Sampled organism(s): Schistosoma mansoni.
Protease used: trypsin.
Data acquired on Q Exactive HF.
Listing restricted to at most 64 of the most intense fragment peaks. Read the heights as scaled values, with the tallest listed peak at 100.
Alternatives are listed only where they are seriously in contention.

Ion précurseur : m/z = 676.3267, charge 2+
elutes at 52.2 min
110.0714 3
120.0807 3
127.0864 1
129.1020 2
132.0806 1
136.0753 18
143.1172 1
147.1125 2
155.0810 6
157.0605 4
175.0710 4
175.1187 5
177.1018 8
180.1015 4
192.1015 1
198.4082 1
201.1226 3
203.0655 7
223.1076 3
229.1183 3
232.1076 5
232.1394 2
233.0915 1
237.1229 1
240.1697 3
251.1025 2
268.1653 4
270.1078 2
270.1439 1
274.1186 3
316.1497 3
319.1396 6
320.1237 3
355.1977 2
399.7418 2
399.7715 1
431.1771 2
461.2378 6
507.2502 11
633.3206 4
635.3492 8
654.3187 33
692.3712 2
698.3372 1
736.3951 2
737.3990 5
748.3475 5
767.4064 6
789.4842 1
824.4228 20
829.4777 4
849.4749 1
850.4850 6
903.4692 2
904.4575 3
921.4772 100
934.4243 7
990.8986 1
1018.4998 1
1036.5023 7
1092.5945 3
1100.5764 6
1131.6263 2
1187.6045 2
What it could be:
  SDIDPGIFSTSGR	0.99
Modified residues: none
Chemical formula: C57H90N16O22
Calculated monoisotopic mass: 1350.6416 Da
Precursor error: -2.0 ppm
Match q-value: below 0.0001
Source protein: FFD domain-containing protein (A0A5K4F8M9)
Organism: Schistosoma mansoni
Residues the ladder does not order: S1-D2, S9-S11
Matched peaks: 120.08 Imm-F, 127.09 internal PG-CO, 155.08 internal PG, 175.07 a2, 175.12 y1, 201.12 internal DI-CO, 203.07 b2, 229.12 internal DI, 232.14 y2, 268.17 internal PGI, 270.11 internal DPG, 316.15 b3, 431.18 b4, 461.24 y9++, 507.25 y5, 654.32 y6, 698.34 b7, 767.41 y7, 824.42 y8, 903.47 y9-H2O, 904.46 y9-NH3, 921.48 y9, 1018.50 y10-H2O, 1036.50 y10